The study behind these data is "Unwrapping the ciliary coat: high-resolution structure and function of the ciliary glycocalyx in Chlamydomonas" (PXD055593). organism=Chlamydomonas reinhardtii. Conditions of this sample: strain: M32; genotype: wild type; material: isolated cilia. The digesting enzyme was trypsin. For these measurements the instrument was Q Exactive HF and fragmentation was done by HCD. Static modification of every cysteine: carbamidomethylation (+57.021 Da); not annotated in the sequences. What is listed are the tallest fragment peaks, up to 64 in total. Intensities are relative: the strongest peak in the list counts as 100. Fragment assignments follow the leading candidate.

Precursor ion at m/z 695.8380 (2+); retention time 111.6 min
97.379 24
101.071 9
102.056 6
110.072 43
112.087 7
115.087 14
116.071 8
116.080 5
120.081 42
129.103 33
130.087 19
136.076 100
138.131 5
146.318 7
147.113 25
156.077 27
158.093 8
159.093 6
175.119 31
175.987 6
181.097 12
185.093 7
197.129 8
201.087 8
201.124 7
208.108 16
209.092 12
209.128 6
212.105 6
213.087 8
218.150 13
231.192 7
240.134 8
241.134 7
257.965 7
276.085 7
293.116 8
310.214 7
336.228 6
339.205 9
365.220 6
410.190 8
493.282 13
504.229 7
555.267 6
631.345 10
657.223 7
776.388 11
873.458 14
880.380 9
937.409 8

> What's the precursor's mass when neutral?
Neutral mass: 1389.661 Da; formula: (m/z − 1.00728) × 2.

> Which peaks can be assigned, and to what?
imm(Y): 136.076
imm(F): 120.081
y1-18: 129.103
y1: 147.113
y1-17: 130.087
b2-18: 208.108
y9: 873.458
y5: 493.282
y2: 218.150
b2-17: 209.092
y8: 776.388
a1: 101.071
b8-18: 880.380
internal YE: 293.116
b9-18: 937.409
y2-17: 201.124
y3: 365.220
imm(E): 102.056

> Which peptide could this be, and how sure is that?
QPYEPPADGAFAK
Certainty: 0.99